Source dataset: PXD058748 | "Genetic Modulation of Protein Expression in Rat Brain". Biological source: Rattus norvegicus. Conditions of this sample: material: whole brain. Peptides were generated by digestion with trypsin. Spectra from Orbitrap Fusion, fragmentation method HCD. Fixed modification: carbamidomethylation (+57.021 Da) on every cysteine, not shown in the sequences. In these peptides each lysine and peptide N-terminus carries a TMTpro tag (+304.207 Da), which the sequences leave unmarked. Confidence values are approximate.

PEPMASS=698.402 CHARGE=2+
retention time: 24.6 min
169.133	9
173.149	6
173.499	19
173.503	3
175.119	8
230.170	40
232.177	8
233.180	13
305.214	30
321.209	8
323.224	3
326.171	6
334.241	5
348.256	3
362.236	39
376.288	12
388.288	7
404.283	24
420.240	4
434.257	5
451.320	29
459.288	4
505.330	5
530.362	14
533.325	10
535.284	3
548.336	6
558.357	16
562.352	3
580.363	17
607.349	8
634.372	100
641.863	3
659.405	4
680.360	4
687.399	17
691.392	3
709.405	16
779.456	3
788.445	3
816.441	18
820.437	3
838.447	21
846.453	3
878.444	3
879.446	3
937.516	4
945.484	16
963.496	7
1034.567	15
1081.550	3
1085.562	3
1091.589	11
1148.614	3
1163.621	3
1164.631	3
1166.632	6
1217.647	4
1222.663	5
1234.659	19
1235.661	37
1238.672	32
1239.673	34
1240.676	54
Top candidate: GPVEEEK [near certain, 99%]
Modified residues: only the fixed ones
Bond coverage: 6 of 6
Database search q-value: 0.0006
Source protein: Protein FAM131B (Fam131b, Q568Z1)
Location: 271-277
Order not fixed by the main ion series: none
Explained peaks: 451.320 y1; 580.363 y2; 709.405 y3; 838.447 y4; 937.516 y5; 1034.567 y6; 362.236 b1; 459.288 b2; 558.357 b3; 687.399 b4; 816.441 b5; 945.484 b6; 562.352 y2-H2O; 691.392 y3-H2O; 820.437 y4-H2O; 334.241 a1; 530.362 a3; 659.405 a4; 788.445 a5; 326.171 internal-PVE; 305.214 intact tag